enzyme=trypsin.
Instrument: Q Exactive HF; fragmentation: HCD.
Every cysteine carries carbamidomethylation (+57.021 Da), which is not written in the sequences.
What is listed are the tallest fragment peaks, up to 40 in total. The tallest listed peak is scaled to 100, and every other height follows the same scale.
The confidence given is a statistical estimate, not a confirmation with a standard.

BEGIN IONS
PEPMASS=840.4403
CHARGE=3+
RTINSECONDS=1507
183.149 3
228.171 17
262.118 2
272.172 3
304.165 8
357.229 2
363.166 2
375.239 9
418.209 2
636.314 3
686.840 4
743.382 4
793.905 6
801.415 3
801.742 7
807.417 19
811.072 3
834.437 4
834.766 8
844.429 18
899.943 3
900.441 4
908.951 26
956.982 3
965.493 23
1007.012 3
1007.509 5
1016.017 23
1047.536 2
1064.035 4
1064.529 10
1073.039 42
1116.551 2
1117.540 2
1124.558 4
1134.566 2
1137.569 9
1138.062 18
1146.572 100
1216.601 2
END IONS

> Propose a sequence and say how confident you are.
VKFNTLETTLTHSSGPASYGRPR 99%

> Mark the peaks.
[(228.171, "b2"), (262.118, "internal FN"), (272.172, "y2"), (357.229, "b3-H2O"), (363.166, "internal FNT"), (375.239, "b3"), (636.314, "y12 2+"), (686.840, "y13 2+"), (743.382, "y14 2+"), (793.905, "y15 2+"), (807.417, "y22 3+"), (834.437, "precursor-H2O 3+"), (834.766, "precursor-NH3 3+"), (844.429, "y16 2+"), (899.943, "y17-H2O 2+"), (900.441, "y17-NH3 2+"), (908.951, "y17 2+"), (956.982, "y18-NH3 2+"), (965.493, "y18 2+"), (1007.012, "y19-H2O 2+"), (1007.509, "y19-NH3 2+"), (1016.017, "y19 2+"), (1047.536, "y10"), (1064.035, "y20-H2O 2+"), (1064.529, "y20-NH3 2+"), (1073.039, "y20 2+"), (1116.551, "y11-H2O"), (1117.540, "y11-NH3"), (1134.566, "y11"), (1137.569, "y21-H2O 2+"), (1138.062, "y21-NH3 2+"), (1146.572, "y21 2+")]